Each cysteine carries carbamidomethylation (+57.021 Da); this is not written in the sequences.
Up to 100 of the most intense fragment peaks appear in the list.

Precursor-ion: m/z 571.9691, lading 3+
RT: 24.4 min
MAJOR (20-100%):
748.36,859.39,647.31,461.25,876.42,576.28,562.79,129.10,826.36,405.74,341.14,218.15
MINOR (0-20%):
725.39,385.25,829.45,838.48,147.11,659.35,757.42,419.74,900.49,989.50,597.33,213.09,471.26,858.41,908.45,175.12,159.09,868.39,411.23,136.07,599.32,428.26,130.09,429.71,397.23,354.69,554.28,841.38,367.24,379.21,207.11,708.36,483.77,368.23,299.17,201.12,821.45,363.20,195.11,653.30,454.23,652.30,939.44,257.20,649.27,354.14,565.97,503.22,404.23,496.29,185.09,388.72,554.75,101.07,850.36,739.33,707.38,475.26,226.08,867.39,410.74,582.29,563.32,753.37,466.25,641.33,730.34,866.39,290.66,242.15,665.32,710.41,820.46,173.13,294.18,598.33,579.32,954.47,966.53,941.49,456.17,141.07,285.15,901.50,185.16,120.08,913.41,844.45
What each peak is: 101.07 immonium Q, 129.10 b2++, 130.09 y1-NH3, 147.11 y1, 159.09 immonium W, 185.09 internal-PD-CO, 201.12 y2-NH3, 213.09 internal-PD, 218.15 y2, 242.15 internal-QL, 257.20 b2, 290.66 b5-NH3++, 299.17 b5++, 341.14 internal-QPD, 354.69 b6-NH3++, 363.20 b6++, 367.24 b3-H2O, 368.23 b3-NH3, 385.25 b3, 404.23 y3, 410.74 b7-H2O++, 411.23 b7-NH3++, 419.74 b7++, 429.71 y8-H2O++, 454.23 internal-PDQL, 461.25 y4, 471.26 internal-QLQT, 475.26 b8-NH3++, 483.77 b8++, 565.97 prec-H2O+++, 576.28 y5, 579.32 b5-H2O, 597.33 b5, 647.31 y6, 665.32 y12++, 707.38 b6-H2O, 708.36 b6-NH3, 725.39 b6, 748.36 y7, 820.46 b7-H2O, 821.45 b7-NH3, 838.48 b7, 858.41 y8-H2O, 859.39 y8-NH3, 876.42 y8, 966.53 b8, 989.50 y9
Putative IDs:
1. KKQPDQLQTADGWAK (99%)
Precursor error: +0.5 ppm
Share of listed intensity explained: 61%
Protein match: Photosystem I reaction center subunit XI, chloroplastic (KIW84_033432, A0A9D4XXL8)
Position in protein: 170-184
Species: Pisum sativum
Observed mass: 1712.885 Da
Order taken from the database: P4-D5

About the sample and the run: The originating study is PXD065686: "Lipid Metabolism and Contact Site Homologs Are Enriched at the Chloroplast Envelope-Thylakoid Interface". Species sampled: Lathyrus oleraceus. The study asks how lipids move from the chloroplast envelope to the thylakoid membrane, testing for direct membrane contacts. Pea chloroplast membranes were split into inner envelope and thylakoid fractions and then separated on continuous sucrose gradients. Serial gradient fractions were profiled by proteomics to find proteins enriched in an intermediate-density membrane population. Experimental condition: material: chloroplast membrane fraction; extract: sucrose gradient membrane fraction, in-gel tryptic digest. Proteolytic enzyme: trypsin. The mass spectrometer was Orbitrap Eclipse.